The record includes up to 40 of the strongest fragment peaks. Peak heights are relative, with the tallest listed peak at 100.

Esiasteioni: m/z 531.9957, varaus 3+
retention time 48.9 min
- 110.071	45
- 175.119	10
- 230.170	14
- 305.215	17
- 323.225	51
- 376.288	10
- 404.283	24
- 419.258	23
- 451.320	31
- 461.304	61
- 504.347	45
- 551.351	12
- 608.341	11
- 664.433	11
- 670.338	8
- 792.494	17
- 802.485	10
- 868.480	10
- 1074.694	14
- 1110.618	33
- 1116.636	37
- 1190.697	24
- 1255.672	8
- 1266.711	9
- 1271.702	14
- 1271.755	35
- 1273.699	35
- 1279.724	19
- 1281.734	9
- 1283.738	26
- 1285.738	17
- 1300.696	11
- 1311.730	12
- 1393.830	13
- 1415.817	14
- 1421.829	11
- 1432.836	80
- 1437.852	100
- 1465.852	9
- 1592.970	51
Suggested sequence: (tmtpro)-VFEHIGK(tmtpro)R - 0.90
Molecular formula: C61[13C]14H122N16[15N]4O17
Precursor mass error: +0.3 ppm
Explained intensity: 14%
Bonds covered: 3 of 7
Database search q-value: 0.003
Measured neutral mass: 1592.965 Da
Order taken from the database: E3-K7
What each peak is: 110.071 imm. H, 404.283 b1, 1190.697 y7, 305.215 intact tag, 551.351 b2, 175.119 y1, 376.288 a1

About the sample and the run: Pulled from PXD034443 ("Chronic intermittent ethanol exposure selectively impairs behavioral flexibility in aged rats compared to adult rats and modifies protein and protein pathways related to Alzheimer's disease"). Species sampled: Rattus norvegicus. The sample: material: hippocampus; time: young adult (8 weeks old at start); tmt mix: ethanol gavage and water gavage rats; fraction: 5. enzyme=trypsin. Which instrument? Q Exactive HF.